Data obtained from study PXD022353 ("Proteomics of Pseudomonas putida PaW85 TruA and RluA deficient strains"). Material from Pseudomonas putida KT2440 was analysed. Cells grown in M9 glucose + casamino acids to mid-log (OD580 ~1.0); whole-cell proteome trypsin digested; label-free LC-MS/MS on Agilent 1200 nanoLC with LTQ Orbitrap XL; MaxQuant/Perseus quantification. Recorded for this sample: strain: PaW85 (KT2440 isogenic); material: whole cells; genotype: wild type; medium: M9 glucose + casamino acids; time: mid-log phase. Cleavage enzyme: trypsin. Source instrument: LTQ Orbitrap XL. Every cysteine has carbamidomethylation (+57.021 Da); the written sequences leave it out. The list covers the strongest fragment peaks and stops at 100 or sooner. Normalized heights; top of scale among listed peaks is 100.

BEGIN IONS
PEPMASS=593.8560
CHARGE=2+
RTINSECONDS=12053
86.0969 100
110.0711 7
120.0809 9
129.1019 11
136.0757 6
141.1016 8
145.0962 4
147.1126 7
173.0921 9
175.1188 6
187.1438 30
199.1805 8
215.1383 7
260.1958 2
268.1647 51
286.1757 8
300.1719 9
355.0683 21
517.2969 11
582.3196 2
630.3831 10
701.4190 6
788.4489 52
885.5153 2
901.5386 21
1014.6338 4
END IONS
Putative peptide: ATLLSALGEAIK
Chance of being right: 50%
Competing matches: ATLISALGEAIK (50%)
Precursor neutral mass: 1185.697 Da
Peaks accounted for (top candidate):
86.0969: Imm-L/I
129.1019: y1-H2O
145.0962: a2
147.1126: y1
173.0921: b2
187.1438: internal-TL-CO
215.1383: internal-TL
260.1958: y2
268.1647: b3-H2O
286.1757: b3
517.2969: y5
630.3831: y6
701.4190: y7
788.4489: y8
901.5386: y9